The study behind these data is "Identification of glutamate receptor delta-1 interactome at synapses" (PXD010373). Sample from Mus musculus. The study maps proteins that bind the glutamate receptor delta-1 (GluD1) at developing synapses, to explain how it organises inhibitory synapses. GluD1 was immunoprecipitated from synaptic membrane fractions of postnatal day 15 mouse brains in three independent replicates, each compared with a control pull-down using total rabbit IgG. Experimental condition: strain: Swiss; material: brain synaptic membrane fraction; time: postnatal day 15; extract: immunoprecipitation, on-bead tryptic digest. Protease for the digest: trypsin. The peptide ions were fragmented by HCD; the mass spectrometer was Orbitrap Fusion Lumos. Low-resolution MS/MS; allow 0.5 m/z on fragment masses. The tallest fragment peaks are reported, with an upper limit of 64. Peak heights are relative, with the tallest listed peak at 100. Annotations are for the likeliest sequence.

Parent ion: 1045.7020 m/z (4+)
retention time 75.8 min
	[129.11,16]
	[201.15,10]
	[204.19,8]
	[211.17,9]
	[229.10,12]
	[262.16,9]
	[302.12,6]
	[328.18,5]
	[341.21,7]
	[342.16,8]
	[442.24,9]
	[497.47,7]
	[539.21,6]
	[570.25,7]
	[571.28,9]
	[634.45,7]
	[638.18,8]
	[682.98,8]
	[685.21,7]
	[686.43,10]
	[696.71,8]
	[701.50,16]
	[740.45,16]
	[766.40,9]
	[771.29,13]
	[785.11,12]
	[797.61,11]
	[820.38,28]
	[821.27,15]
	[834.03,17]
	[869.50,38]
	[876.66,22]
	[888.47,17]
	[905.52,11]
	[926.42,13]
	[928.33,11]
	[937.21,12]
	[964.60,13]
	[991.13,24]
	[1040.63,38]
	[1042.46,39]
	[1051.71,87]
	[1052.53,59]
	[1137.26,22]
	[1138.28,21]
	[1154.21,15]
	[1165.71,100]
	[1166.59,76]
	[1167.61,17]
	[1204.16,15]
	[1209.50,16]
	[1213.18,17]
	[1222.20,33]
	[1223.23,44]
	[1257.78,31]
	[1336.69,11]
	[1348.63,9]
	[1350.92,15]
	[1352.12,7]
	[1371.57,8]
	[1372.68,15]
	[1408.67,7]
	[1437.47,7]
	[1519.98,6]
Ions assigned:
  204.19 y(2)
  341.21 y(3)
  442.24 y(4)
  570.25 y(5)
  685.21 y(6)
  1042.46 y(9)
  571.28 y(10)++
  1371.57 y(12)
  686.43 y(12)++
  1051.71 y(19)++
  1137.26 y(21)++
  1165.71 y(22)++
  1222.20 y(23)++
  1257.78 y(24)++
  1350.92 y(26)++
  638.18 b(7)
  766.40 b(8)
  834.03 b(16)++
  869.50 b(17)++
  1154.21 b(23)++
  1519.98 b(30)++
  1213.18 y(23)-H2O++
  1348.63 b(13)-NH3
  634.45 b(13)-H3PO4++
  785.11 b(16)-H3PO4++
  820.38 b(17)-H3PO4++
  905.52 b(19)-H3PO4++
  991.13 b(21)-H3PO4++
  328.18 a(4)
  129.11 a(2) or y(1)-H2O
What it could be:
1) VGAKGPQQDS[+79.9663]DSDDGEALGGNPMVAGFQDDVDIEDQTHGK, probability 50%
2) VGAKGPQQDSDS[+79.9663]DDGEALGGNPMVAGFQDDVDIEDQTHGK, probability 35%
From protein: Rab-like protein 6 (Rabl6, Q5U3K5)
Location: 427-466
Observed mass: 4178.779 Da